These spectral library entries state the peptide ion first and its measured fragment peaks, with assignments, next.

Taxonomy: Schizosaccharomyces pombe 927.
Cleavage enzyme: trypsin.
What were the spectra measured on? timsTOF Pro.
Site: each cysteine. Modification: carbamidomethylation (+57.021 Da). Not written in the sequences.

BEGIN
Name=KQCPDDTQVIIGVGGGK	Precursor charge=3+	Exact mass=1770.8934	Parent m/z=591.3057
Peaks
	240.13/2 (b2-NH3)
	261.16/5 (y3)
	274.19/3
	284.20/4 (internal IIG)
	308.17/3
	318.18/34 (y4)
	328.11/5 (internal PDD)
	373.12/4 (internal CPD)
	383.15/3
	393.14/2
	400.17/6 (b3-NH3)
	410.17/3
	411.15/7
	417.19/23 (b3)
	417.24/13 (y5)
	422.68/3
	429.16/3
	439.23/5
	456.26/3
	469.69/2
	474.27/89 (y6)
	487.21/3 (b8 2+)
	488.15/8 (internal CPDD)
	557.22/12
	569.34/5
	571.18/11
	587.35/100 (y7)
	589.19/5
	611.26/3 (b5-H2O)
	612.24/4 (b5-NH3)
	616.20/2
	629.27/17 (b5)
	656.29/5 (internal PDDTQV)
	682.42/4
	685.32/2
	700.43/73 (y8)
	709.25/3
	717.25/7
	726.29/6 (b6-H2O)
	744.30/38 (b6)
	781.42/4
	799.50/37 (y9)
	800.33/3
	810.31/2
	816.32/3
	817.35/3 (a7)
	827.33/28 (b7-H2O)
	828.33/8 (b7-NH3)
	844.36/2
	845.34/31 (b7)
	862.37/10
	910.53/3 (y10-NH3)
	911.54/5
	927.56/5 (y10)
	944.37/2
	945.41/4 (a8)
	955.39/16 (b8-H2O)
	973.40/38 (b8)
	1009.43/3
	1044.48/4 (a9)
	1055.45/3 (b9-NH3)
	1072.47/24 (b9)
	2098.66/2
	2349.78/2
END
Match confidence: 0.99

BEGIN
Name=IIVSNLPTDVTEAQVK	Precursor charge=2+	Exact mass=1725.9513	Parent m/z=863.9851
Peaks
	301.15/11 (internal VSN)
	326.24/5 (b3)
	359.17/12
	375.19/4
	386.24/8
	413.20/4
	413.27/5 (b4)
	422.23/5
	428.24/6 (y4-NH3)
	445.27/5 (y4)
	448.22/5
	472.24/13
	482.29/5
	499.33/6 (a5)
	509.31/4 (b5-H2O)
	510.29/6 (b5-NH3)
	511.28/5
	527.32/29 (b5)
	529.27/5
	544.28/7 (y10 2+)
	574.32/4 (y5)
	585.32/6
	610.80/4
	612.41/5 (a6)
	613.41/6
	614.33/8
	616.37/13
	624.38/5
	640.40/35 (b6)
	642.35/5
	665.33/15
	665.35/7
	675.36/8 (y6)
	675.38/5
	676.37/8
	707.40/7
	715.44/6
	742.33/4
	788.42/7
	831.39/9
	840.89/6
	841.39/18
	844.49/6
	889.46/8 (y8)
	932.52/5
	988.54/11
	990.51/6 (y9)
	1018.52/4
	1059.58/4
	1060.60/6
	1087.56/100 (y10)
	1132.56/5
	1187.64/12
	1200.65/18 (y11)
	1399.73/5
	1401.75/7
	1435.76/29
	1500.81/5 (y14)
	1710.92/6
	1724.75/10
	1726.85/8
	1726.96/7 (precursor)
	1784.12/8
	2146.35/4
END
Match confidence: 0.99

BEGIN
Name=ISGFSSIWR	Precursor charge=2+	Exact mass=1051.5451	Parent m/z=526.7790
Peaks
	244.60/3
	264.14/5
	270.14/3
	272.07/3
	276.09/3
	282.18/3
	305.14/3
	309.15/3
	333.16/3
	344.17/30 (y2-NH3)
	351.17/3
	360.19/4
	361.16/3
	361.20/6 (y2)
	379.11/3
	385.18/5
	388.18/4
	390.19/3
	425.20/4
	428.16/3
	439.22/2
	447.23/4
	448.19/4
	452.23/3
	455.21/3
	461.77/3
	465.25/2
	474.28/5 (y3)
	475.24/3
	476.22/2
	483.27/3
	492.24/4 (b5)
	496.12/2
	499.77/3
	511.21/3
	558.34/2
	561.31/8 (y4)
	561.34/3
	562.26/4
	562.32/10
	589.29/3
	593.31/2
	609.17/2
	631.30/3
	637.29/3
	648.35/68 (y5)
	651.23/3
	661.29/3
	674.26/2
	702.86/3
	734.36/2
	795.42/26 (y6)
	808.38/3
	811.45/2
	834.42/5 (y7-H2O)
	835.42/7 (y7-NH3)
	852.40/7
	852.44/59 (y7)
	853.46/3
	854.44/20
	922.43/5 (y8-NH3)
	922.47/3
	939.47/100 (y8)
	940.51/5
END
Match confidence: 0.99